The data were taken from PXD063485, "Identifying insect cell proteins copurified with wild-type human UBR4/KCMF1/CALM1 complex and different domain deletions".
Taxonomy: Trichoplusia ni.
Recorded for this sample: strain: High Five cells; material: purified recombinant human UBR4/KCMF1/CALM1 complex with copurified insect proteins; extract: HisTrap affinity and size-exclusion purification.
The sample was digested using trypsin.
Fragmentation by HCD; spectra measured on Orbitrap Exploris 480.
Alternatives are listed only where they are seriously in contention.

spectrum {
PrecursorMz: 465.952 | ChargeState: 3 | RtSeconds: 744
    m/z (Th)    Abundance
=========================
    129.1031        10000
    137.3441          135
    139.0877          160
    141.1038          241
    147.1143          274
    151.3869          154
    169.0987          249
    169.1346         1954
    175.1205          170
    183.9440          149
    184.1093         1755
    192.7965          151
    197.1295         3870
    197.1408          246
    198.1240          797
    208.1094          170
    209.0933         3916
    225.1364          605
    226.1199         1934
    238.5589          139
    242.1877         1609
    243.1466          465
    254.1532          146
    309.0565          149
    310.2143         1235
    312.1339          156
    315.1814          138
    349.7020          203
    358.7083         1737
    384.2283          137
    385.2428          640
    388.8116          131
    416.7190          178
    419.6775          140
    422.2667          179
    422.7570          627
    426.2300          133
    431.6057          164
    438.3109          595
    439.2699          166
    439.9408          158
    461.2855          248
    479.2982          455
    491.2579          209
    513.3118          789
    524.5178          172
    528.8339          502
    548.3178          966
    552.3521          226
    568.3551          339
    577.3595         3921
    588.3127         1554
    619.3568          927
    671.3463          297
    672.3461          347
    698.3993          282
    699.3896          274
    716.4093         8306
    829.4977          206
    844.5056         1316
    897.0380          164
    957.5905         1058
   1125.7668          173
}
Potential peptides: {"NKPVIKPASGTRK": "confident"}
Chemical formula: C61H110N20O17
Explained intensity: 77%
Bond coverage: 9 of 12
From protein: DnaJ homolog shv (LOC113493285, A0A7E5VFE9)
Residues: 154-166
Taxon: Trichoplusia ni
Measured neutral mass: 1394.834 Da
Annotation: 129.1031 = y1-H2O | 141.1038 = internal-PA-CO | 147.1143 = y1 | 169.0987 = internal-PA | 169.1346 = internal-PV-CO | 197.1295 = internal-PV | 225.1364 = b2-H2O | 226.1199 = b2-NH3 | 242.1877 = internal-IK | 243.1466 = b2 | 310.2143 = internal-PVI | 315.1814 = internal-GTR | 349.7020 = y7-H2O²⁺ | 358.7083 = y7²⁺ | 384.2283 = internal-KPAS | 385.2428 = y11³⁺ | 422.7570 = y8²⁺ | 438.3109 = internal-KPVI | 439.2699 = b4 | 461.2855 = y4 | 479.2982 = y9²⁺ | 528.8339 = y10²⁺ | 548.3178 = y5 | 552.3521 = b5 | 568.3551 = y11-H2O²⁺ | 577.3595 = y11²⁺ | 619.3568 = y6 | 698.3993 = y7-H2O | 699.3896 = y7-NH3 | 716.4093 = y7 | 844.5056 = y8 | 957.5905 = y9